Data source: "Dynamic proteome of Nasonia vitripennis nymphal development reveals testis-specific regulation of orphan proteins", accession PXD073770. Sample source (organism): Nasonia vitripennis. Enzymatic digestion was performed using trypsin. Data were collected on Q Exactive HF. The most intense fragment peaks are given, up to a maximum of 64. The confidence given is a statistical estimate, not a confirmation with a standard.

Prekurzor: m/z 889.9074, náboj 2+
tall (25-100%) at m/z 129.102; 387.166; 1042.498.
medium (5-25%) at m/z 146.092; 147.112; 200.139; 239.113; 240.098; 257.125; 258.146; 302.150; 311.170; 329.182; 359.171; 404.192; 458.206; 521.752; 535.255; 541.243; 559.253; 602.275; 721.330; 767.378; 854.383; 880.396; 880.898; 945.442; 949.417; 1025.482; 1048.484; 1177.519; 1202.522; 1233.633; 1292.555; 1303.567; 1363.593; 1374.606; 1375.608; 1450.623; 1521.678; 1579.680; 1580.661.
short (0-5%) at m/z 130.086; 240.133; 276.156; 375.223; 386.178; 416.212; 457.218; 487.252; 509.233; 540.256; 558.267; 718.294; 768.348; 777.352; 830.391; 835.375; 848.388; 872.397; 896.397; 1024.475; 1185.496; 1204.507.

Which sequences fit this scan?
AKESADEVNNWC[Carbamidomethyl]VEK
Assignment confidence: very strong

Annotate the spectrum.
y1 +K = 147.112 | y2 +E = 276.156 | y3 +V = 375.223 | y4 +C[Carbamidomethyl] = 535.255 | y5 +W = 721.330 | y6 +N = 835.375 | y7 +N = 949.417 | y8 +V = 1048.484 | y9 +E = 1177.519 | y10 +D = 1292.555 | y11 +A = 1363.593 | y12 +S = 1450.623 | y13 +E = 1579.680 | y14^2 +K = 854.383 | b2 +AK = 200.139 | b3 +E = 329.182 | b4 +S = 416.212 | b5 +A = 487.252 | b6 +D = 602.275 | b8 +EV = 830.391 | y1-H2O = 129.102 | y1-NH3 = 130.086 | y2-H2O = 258.146 | b3-H2O = 311.170 | precursor-H2O^2 = 880.898
Another precursor seems to contribute: QQFATC[Carbamidomethyl]PPANEQMQK (2+, m/z 889.40): b2 = 257.125 | b3 = 404.192 | y6 = 777.352 | y7 = 848.388 | y8 = 945.442 | y9 = 1042.498 | y10 = 1202.522 | y11 = 1303.567 | y12 = 1374.606 | y13 = 1521.678